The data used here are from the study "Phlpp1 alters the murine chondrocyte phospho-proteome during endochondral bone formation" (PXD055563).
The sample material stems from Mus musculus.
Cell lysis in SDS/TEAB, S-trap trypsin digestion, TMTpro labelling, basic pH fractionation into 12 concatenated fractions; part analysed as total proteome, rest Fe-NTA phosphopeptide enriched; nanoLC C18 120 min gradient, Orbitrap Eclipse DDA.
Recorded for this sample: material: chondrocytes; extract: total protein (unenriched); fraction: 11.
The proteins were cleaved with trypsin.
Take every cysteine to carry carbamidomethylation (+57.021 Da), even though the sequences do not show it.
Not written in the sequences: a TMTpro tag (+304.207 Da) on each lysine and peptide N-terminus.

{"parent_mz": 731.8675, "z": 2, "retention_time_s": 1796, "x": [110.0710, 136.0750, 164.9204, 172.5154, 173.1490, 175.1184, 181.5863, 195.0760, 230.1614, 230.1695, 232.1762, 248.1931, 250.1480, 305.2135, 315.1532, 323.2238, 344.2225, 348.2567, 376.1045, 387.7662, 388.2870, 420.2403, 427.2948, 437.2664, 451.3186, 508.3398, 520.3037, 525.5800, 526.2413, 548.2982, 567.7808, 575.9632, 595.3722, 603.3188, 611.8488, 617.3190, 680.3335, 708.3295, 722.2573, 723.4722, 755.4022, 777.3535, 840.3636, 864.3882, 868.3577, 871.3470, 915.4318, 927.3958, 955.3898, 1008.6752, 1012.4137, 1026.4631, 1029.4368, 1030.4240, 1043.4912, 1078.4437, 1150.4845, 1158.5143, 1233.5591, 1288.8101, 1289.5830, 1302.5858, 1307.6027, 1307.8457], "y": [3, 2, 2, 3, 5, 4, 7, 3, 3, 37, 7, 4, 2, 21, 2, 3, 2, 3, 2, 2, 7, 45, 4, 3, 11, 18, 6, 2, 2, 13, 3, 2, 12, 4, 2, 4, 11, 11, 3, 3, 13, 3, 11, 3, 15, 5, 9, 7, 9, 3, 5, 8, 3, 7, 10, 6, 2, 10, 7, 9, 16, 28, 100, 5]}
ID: DQCCSGK
Confidence: 99%
Modifications: only the fixed ones
Monoisotopic mass: 1461.7201 Da
Precursor mass error: +0.2 ppm
Backbone bonds with an ion: 6 of 6
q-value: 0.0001
Source protein: Oxysterol-binding protein 1 (Osbp, Q3B7Z2)
Species: Mus musculus
Peaks accounted for:
305.2135 → cleaved tag
420.2403 → b1
451.3186 → y1
508.3398 → y2
520.3037 → a2
548.2982 → b2
595.3722 → y3
680.3335 → a3
708.3295 → b3
755.4022 → y4
840.3636 → a4
868.3577 → b4
915.4318 → y5
927.3958 → a5
955.3898 → b5
1012.4137 → b6
1026.4631 → y6-NH3
1043.4912 → y6